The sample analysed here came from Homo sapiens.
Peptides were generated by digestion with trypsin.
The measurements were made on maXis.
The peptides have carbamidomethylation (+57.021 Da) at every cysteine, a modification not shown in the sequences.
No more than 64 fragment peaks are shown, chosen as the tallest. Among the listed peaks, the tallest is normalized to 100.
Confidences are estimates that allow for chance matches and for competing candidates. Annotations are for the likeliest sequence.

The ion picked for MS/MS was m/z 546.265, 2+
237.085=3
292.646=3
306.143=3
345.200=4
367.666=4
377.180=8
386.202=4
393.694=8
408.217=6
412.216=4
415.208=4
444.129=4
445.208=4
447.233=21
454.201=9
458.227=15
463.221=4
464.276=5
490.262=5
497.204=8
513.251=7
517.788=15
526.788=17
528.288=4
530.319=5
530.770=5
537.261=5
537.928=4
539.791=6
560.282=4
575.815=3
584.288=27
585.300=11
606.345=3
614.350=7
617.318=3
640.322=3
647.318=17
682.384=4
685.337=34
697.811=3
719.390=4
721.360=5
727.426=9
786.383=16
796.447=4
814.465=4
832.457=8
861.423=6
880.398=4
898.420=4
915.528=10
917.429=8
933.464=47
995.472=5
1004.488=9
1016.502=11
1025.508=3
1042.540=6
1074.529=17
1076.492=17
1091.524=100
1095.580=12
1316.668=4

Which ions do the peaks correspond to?
292.646 (y5++), 306.143 (b3), 393.694 (y7++), 447.233 (y4), 454.201 (internal THSQ), 458.227 (y8-H2O++), 537.261 (precursor-H2O++), 584.288 (y5), 685.337 (y6), 786.383 (y7), 933.464 (y8), 1004.488 (y9), 1091.524 (precursor)

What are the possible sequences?
SAFTTHSQGR
Certainty: firm
Also possible: none

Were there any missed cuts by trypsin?
Zero.

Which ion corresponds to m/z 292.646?
What appears at m/z 292.646 is y5++, namely the last 5 residues (HSQGR), charge 2+.